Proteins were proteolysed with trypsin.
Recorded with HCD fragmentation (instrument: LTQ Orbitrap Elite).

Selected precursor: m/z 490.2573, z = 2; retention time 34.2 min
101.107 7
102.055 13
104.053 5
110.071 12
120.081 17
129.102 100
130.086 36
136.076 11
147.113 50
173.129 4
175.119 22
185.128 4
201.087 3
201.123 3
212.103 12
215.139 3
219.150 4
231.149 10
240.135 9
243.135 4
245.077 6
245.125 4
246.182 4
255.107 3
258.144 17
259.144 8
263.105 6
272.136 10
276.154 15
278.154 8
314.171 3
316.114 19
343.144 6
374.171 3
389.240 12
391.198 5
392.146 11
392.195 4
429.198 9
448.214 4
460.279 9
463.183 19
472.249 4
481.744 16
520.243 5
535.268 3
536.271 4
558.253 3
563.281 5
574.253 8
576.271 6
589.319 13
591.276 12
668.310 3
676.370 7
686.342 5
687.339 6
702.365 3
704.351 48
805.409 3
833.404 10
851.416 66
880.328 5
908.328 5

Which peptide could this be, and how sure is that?
KFDEAIEK
Match probability: 99%

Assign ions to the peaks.
mz,ion
101.107,a1
102.055,imm. E
120.081,imm. F
129.102,y1-H2O
130.086,y1-NH3
147.113,y1
185.128,int. AI
201.087,int. EA
215.139,int. IE-CO
243.135,int. IE
245.077,int. DE
258.144,y2-H2O
259.144,b2-NH3
263.105,int. FD
276.154,y2
314.171,int. EAI
316.114,int. DEA
374.171,b3-NH3
389.240,y3
391.198,b3
392.146,int. FDE
429.198,int. DEAI
460.279,y4
463.183,int. FDEA
481.744,prec-NH3^2
520.243,b4
563.281,a5
574.253,b5-NH3
589.319,y5
591.276,b5
686.342,b6-H2O
687.339,b6-NH3
805.409,a7
833.404,b7
851.416,y7